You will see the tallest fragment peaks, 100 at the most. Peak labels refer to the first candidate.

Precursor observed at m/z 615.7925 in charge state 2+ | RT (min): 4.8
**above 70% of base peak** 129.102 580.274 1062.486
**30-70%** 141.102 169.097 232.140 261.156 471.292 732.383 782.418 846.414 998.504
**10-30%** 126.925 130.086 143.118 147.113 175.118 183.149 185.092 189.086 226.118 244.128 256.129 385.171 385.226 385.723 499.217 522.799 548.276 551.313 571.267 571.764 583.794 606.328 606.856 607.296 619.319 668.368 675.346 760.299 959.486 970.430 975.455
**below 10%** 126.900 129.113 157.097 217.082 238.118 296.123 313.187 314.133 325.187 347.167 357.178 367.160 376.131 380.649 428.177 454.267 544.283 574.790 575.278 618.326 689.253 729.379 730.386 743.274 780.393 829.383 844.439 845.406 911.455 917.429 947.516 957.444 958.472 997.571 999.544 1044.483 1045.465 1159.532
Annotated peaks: 147.113 -> y1 +K; 261.156 -> y2 +N; 471.292 -> y4 +PI; 618.326 -> y5 +M[+15.9949]; 675.346 -> y6 +G; 846.414 -> y8 +NG; 975.455 -> y9 +E; 1062.486 -> y10 +S; 1159.532 -> y11 +P; 580.274 -> y11^2+; 169.097 -> b2 +AP; 256.129 -> b3 +S; 385.171 -> b4 +E; 499.217 -> b5 +N; 760.299 -> b8 +GGM[+15.9949]; 970.430 -> b10 +PI; 129.102 -> y1-H2O; 130.086 -> y1-NH3; 244.128 -> y2-NH3; 454.267 -> y4-NH3; 668.368 -> y7-CH4SO; 782.418 -> y8-CH4SO; 829.383 -> y8-NH3; 911.455 -> y9-CH4SO; 957.444 -> y9-H2O; 1044.483 -> y10-H2O; 1045.465 -> y10-NH3; 548.276 -> y11-CH4SO^2+; 571.267 -> y11-H2O^2+; 571.764 -> y11-NH3^2+; 238.118 -> b3-H2O; 367.160 -> b4-H2O; 743.274 -> b8-NH3; 141.102 -> a2; 357.178 -> a4; 583.794 -> parent-CH4SO^2+; 157.097 -> internal PS-CO; 185.092 -> internal PS; 189.086 -> internal SE-CO; 217.082 -> internal SE; 296.123 -> internal PSE-H2O; 314.133 -> internal PSE; 325.187 -> internal PIN; 376.131 -> internal NGGM[+15.9949]; 428.177 -> internal PSEN
Suggested sequence: APSENGGM[+15.9949]PINK (0.99)
Modifications: oxidation on M8; Calculated monoisotopic mass: 1229.5710 Da; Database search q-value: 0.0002; Observed mass: 1229.570 Da; Order not shown by the fragments: P9-I10

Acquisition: The proteins were cleaved with trypsin. Fragmented using HCD.